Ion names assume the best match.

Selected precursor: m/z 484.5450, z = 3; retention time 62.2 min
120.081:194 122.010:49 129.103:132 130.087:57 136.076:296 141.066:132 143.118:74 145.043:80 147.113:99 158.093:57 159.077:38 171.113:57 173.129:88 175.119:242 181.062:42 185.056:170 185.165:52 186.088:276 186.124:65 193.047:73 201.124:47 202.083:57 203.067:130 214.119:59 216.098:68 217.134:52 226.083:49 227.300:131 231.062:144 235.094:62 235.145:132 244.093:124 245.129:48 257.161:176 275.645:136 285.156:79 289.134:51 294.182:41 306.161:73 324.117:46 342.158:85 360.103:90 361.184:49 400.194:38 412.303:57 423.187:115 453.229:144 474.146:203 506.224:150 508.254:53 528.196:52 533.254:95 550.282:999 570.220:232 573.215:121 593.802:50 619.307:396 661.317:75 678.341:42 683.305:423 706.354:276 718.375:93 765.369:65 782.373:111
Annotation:
y4: 550.282
y1: 175.119
b4: 474.146
Imm-F: 120.081
b2: 231.062
y3: 453.229
y4++: 275.645
a2: 203.067
b5: 573.215
y4-NH3: 533.254
b3: 360.103
y5-NH3: 661.317
y2: 306.161
y6: 765.369
y1-NH3: 158.093
y2-NH3: 289.134
y5: 678.341
Peptide call: DDENVNSQPFMR [0.99]
PTMs: none; Share of listed intensity explained: 36%; Bond coverage: 10 of 11

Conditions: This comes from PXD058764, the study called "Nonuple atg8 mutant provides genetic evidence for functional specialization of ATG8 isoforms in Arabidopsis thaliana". Sample origin: Arabidopsis thaliana. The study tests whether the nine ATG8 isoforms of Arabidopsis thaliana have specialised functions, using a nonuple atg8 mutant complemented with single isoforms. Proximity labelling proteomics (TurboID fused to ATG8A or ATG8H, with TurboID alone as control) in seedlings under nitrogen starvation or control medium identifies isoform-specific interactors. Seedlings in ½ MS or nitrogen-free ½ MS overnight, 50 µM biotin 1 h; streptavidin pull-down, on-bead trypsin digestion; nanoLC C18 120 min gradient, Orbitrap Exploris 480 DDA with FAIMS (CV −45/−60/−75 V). Conditions of this sample: strain: Col-0; material: seedlings, 7-day-old; extract: streptavidin pull-down of biotinylated proteins, on-bead trypsin digest. Digestion was done with trypsin. Spectra from Orbitrap Exploris 480, fragmentation method HCD.